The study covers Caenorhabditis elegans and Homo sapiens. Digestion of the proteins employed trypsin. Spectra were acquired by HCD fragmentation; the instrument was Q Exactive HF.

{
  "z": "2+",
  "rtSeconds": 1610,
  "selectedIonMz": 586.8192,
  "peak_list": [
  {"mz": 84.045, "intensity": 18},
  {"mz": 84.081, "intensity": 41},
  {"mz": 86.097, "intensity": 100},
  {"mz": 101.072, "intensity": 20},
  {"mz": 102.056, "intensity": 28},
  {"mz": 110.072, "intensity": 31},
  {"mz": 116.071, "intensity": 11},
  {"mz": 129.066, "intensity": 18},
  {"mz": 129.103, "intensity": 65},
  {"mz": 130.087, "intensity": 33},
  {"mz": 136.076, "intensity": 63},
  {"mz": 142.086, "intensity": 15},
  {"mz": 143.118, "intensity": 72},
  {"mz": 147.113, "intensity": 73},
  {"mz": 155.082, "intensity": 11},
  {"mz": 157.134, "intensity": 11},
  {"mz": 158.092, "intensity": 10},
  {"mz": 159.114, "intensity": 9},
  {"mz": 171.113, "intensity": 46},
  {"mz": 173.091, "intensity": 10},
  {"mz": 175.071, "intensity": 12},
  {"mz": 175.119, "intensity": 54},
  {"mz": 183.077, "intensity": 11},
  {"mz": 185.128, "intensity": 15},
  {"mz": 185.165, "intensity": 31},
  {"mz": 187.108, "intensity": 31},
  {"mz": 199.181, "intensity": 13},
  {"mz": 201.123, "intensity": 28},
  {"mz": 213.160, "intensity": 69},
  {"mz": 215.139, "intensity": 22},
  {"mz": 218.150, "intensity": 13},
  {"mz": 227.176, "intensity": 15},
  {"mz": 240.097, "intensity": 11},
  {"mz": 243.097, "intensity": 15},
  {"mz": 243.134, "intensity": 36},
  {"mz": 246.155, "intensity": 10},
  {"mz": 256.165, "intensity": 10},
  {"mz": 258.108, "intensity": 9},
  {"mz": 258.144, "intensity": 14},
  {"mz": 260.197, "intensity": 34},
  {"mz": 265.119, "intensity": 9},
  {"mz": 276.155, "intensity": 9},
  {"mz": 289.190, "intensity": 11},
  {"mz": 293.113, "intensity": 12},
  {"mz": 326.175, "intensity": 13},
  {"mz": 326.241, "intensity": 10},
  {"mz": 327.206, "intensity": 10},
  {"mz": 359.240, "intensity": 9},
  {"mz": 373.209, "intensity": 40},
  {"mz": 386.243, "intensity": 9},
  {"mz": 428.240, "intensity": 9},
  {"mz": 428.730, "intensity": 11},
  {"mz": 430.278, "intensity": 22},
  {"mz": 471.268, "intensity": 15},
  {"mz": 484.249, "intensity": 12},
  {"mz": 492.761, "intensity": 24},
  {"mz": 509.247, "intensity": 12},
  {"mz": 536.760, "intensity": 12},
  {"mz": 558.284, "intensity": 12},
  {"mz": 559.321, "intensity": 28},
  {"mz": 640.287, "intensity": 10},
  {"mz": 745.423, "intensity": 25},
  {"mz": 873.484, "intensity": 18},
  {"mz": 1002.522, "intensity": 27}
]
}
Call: AVEQK[+58.0055]EALAR - likely
Measured neutral mass: 1171.624 Da
Identified fragments: 175.12 -> y1, 246.16 -> y2, 359.24 -> y3, 430.28 -> y4, 559.32 -> y5, 745.42 -> y6, 873.48 -> y7, 1002.52 -> y8, 171.11 -> b2, 158.09 -> y1-NH3, 428.24 -> y7-H2O²⁺, 428.73 -> y7-NH3²⁺, 492.76 -> y8-H2O²⁺, 143.12 -> a2, 256.17 -> int. ALA, 84.05 -> imm. E-H2O, 86.10 -> imm. L/I, 101.07 -> imm. Q, 102.06 -> imm. E